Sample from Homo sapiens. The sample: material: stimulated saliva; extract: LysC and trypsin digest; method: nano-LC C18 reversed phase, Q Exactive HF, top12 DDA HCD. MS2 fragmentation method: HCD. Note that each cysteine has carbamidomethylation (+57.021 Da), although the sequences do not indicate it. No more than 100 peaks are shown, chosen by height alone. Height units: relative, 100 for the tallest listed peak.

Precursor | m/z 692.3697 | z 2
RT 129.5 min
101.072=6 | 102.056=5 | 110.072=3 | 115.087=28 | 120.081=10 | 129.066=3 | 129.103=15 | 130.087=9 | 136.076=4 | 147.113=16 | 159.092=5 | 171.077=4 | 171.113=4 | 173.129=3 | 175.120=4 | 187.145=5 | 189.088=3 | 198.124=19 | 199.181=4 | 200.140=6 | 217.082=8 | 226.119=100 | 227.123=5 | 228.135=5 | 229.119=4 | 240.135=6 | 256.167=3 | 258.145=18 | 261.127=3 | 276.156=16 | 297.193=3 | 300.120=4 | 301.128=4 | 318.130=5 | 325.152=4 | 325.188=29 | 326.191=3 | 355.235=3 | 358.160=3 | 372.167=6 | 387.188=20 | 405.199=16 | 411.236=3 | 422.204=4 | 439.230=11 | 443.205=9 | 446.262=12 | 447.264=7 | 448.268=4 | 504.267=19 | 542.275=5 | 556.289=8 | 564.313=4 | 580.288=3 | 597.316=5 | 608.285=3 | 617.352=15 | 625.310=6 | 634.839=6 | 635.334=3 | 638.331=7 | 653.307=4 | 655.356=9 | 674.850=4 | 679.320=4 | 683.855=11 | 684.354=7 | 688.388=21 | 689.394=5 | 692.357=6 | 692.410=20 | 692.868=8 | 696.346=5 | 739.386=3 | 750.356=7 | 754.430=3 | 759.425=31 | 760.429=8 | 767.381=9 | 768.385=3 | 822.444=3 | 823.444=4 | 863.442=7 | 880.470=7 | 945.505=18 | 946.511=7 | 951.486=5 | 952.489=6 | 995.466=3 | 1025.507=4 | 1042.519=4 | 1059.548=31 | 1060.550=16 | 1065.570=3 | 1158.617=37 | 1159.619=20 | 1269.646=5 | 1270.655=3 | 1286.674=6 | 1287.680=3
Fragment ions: 147.11 (y1 +K); 276.16 (y2 +E); 405.20 (y3 +E); 504.27 (y4 +V); 617.35 (y5 +L); 688.39 (y6 +A); 759.43 (y7 +A); 945.51 (y8 +W); 1059.55 (y9 +N); 1158.62 (y10 +V); 1286.67 (y11 +Q); 226.12 (b2 +PQ); 325.19 (b3 +V); 439.23 (b4 +N); 625.31 (b5 +W); 696.35 (b6 +A); 767.38 (b7 +A); 880.47 (b8 +L); 129.10 (y1-H2O); 130.09 (y1-NH3); 258.15 (y2-H2O); 387.19 (y3-H2O); 1042.52 (y9-NH3); 1269.65 (y11-NH3); 634.84 (y11-H2O 2+); 422.20 (b4-NH3); 608.29 (b5-NH3); 679.32 (b6-NH3); 750.36 (b7-NH3); 863.44 (b8-NH3); 198.12 (a2); 297.19 (a3); 411.24 (a4); 597.32 (a5); 739.39 (a7); 683.86 (prec-NH3 2+); 200.14 (internal-QV-CO); 228.14 (internal-QV); 229.12 (internal-VE); 256.17 (internal-AAL); 301.13 (internal-NW); 355.24 (internal-AALV); 358.16 (internal-VEE); 372.17 (internal-NWA); 443.21 (internal-NWAA); 101.07 (Imm-Q); 102.06 (Imm-E); 159.09 (Imm-W); 227.12 (b2 isotope); 326.19 (b3 isotope); 635.33 (y11-H2O 2+ isotope); 684.35 (prec-NH3 2+ isotope); 689.39 (y6 isotope); 760.43 (y7 isotope); 768.39 (b7 isotope); 946.51 (y8 isotope); 1060.55 (y9 isotope); 1159.62 (y10 isotope); 1270.66 (y11-NH3 isotope); 1287.68 (y11 isotope)
Proposed peptide: PQVNWAALVEEK (0.99)
PTMs: none
Elemental formula: C63H98N16O19
Calculated mass: 1382.7194 Da
Error: +3.9 ppm
Backbone bonds with an ion: 11 of 11
Protein match: Periplakin (PPL, O60437)
Measured neutral mass: 1382.725 Da
Order not shown by the fragments: none